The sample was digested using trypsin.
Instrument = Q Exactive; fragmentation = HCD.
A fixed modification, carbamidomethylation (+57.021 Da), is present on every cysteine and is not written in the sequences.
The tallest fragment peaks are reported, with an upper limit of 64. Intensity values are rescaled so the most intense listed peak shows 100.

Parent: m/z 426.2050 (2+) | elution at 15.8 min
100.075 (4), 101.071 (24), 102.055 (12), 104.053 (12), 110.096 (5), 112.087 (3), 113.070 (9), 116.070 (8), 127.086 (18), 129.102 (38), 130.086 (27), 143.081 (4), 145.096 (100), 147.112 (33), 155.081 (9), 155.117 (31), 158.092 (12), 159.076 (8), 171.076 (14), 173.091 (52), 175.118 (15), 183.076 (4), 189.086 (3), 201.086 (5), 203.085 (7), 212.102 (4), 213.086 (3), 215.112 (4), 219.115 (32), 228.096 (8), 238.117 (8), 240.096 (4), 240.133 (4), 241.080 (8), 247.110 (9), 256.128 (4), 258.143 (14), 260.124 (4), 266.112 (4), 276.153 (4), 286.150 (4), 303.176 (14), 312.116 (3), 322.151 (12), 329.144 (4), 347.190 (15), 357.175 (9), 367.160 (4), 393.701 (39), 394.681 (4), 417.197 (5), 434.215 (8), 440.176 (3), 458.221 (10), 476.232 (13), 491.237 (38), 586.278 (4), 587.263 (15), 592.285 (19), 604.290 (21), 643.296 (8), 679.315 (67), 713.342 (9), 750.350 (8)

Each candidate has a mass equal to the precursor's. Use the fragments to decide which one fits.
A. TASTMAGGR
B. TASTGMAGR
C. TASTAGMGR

Best fit: B
Matching b and y ions: 7 for A, 9 for B and 7 for C.

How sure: almost certain, 99%
Matched peaks:
- 175.12: y_1+
- 303.18: y_3+
- 434.22: y_4+
- 491.24: y_5+
- 592.29: y_6+
- 679.32: y_7+
- 750.35: y_8+
- 173.09: b_2+
- 260.12: b_3+
- 158.09: y_1-NH3+
- 215.11: y_2-NH3+
- 286.15: y_3-NH3+
- 155.08: b_2-H2O+
- 145.10: a_2+
- 417.20: prec-H2O++
- 159.08: int AS
- 171.08: int ST-H2O
- 189.09: int ST
- 203.09: int MA
- 104.05: imm(M)
- 112.09: imm(R-NH3)